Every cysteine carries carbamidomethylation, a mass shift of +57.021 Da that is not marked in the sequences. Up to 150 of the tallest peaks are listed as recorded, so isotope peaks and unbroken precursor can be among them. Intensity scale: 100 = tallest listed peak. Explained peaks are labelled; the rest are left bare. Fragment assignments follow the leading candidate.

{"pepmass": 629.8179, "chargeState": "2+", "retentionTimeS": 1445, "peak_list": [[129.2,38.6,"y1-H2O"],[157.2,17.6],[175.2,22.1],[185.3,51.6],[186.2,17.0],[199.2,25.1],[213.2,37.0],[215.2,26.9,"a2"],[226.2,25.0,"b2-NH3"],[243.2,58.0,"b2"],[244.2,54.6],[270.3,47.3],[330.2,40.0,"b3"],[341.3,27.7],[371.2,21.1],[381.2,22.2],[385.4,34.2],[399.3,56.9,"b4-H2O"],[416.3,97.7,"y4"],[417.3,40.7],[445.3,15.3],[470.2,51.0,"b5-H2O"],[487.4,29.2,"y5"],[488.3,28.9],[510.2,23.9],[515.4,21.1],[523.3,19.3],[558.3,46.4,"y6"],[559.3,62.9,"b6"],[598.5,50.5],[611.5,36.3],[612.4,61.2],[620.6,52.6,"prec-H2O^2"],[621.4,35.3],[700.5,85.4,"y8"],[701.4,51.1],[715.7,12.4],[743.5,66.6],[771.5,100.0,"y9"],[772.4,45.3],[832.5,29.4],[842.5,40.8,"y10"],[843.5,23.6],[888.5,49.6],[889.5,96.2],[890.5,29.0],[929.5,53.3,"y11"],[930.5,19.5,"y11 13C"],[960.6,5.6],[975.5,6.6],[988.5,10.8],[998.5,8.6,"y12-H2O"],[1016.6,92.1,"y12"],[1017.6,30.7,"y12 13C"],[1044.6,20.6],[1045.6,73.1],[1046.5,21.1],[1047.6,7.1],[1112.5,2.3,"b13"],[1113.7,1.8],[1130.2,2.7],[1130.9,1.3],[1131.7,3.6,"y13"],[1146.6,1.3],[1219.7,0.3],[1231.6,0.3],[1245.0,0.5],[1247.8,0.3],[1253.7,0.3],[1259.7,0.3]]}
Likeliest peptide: [Delta:H(2)C(2)]-TDSSAAAAAAPATK (fairly high, 90%)
Mods: an acetaldehyde adduct on the N-terminus; Bonds covered: 10 of 13; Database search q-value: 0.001; Neutral mass: 1257.621 Da

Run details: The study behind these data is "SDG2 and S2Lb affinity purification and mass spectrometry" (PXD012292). The material is from Arabidopsis thaliana. Sample details: material: seedlings; time: 10 days old. Digestion enzyme: trypsin. The mass spectrometer used for acquisition was Orbitrap Fusion. Fragment m/z values are accurate only to about 0.5.